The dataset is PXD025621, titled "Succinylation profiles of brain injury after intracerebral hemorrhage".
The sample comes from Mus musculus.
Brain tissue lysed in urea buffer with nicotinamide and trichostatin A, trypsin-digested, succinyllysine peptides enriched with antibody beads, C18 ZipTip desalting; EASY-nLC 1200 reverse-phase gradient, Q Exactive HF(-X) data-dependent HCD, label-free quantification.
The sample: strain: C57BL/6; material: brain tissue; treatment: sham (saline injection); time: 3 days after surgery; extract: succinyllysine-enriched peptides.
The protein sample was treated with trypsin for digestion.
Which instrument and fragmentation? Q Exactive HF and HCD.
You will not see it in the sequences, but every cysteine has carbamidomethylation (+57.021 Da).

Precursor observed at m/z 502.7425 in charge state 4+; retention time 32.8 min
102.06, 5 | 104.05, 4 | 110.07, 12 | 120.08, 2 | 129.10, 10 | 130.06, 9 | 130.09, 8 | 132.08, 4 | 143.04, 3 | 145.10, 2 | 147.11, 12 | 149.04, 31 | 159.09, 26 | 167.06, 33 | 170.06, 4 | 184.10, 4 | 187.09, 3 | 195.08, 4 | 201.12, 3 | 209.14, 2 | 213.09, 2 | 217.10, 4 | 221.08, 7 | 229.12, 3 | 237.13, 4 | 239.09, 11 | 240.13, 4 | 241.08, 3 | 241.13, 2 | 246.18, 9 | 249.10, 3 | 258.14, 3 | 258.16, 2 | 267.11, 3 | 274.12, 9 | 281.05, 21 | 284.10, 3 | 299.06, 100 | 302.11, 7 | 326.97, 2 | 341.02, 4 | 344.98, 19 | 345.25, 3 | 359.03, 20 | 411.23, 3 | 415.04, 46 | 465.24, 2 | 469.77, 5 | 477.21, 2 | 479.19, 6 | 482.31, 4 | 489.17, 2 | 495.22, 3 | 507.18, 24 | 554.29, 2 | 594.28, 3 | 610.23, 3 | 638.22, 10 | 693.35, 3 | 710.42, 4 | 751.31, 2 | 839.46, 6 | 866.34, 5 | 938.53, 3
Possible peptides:
1) EEEHMIDWVEK[Succinyl]HVVK - confident
Formula: C89H134N22O29S | Mass error: +0.1 ppm | Share of listed intensity explained: 30% | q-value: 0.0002 | Order not shown by the fragments: E1-W8
Interpreted peaks: 159.09 (W immonium); 507.18 (b4-H2O); 147.11 (y1); 110.07 (H immonium); 638.22 (b5-H2O); 129.10 (y1-H2O); 246.18 (y2); 130.09 (y1-NH3); 839.46 (y6); 469.77 (y7++); 866.34 (b7-H2O); 102.06 (a1); 482.31 (y4); 710.42 (y5); 104.05 (M immonium); 411.23 (y6-H2O++); 345.25 (y3); 938.53 (y7); 241.08 (b2-H2O); 594.28 (internal-VEK[Succinyl]H); 495.22 (internal-EK[Succinyl]H); 477.21 (internal-EK[Succinyl]H-H2O); 751.31 (b6-H2O); 465.24 (internal-K[Succinyl]HV); 554.29 (y8-NH3++)